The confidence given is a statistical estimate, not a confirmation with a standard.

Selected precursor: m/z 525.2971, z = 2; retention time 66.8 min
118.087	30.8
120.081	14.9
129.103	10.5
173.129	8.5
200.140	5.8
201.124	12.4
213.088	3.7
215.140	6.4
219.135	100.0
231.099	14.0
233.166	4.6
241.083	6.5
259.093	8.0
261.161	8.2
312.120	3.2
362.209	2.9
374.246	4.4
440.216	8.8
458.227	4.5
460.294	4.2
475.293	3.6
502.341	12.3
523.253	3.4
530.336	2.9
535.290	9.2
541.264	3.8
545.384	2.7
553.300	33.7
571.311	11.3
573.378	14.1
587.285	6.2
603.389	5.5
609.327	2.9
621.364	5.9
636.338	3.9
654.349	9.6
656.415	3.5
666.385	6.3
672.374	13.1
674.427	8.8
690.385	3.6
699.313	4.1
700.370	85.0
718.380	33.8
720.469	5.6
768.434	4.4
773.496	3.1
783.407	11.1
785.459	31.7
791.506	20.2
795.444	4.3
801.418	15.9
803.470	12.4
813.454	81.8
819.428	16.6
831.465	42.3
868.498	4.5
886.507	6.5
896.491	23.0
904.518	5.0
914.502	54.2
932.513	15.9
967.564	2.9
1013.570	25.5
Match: EEAKIFITV, 0.99
Modifications: none; Chemical formula: C49H80N10O15; Calculated monoisotopic mass: 1048.5805 Da; Precursor mass error: -0.8 ppm; Intensity explained: 71%; Bond coverage: 7 of 8; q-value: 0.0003; From protein: Grainyhead-like protein 2 homolog (GRHL2, Q6ISB3); Residues: 363-371; Measured neutral mass: 1048.580 Da; Order not shown by the fragments: none
Identified fragments:
219.135 → y2
700.370 → b6-H2O
813.454 → b7-H2O
914.502 → b8-H2O
831.465 → b7
718.380 → b6
553.300 → b5-H2O
118.087 → y1
791.506 → y7
932.513 → b8
120.081 → Imm-F
231.099 → a2
201.124 → y2-H2O
803.470 → a7
502.341 → int. KIFI
571.311 → b5
440.216 → b4-H2O
261.161 → int. IF
259.093 → b2
241.083 → b2-H2O
215.140 → int. IT
200.140 → int. AK
720.469 → y6
904.518 → a8
233.166 → int. IF-CO
458.227 → b4
374.246 → int. IFI
460.294 → int. AKIF
475.293 → int. IFIT
690.385 → a6
312.120 → b3-H2O
773.496 → y7-H2O
362.209 → int. FIT

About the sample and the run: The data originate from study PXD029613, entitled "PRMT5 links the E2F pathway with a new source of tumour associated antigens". Species: Homo sapiens. The peptides were not produced by a protease digestion step. The measurements were made on Orbitrap Fusion Lumos.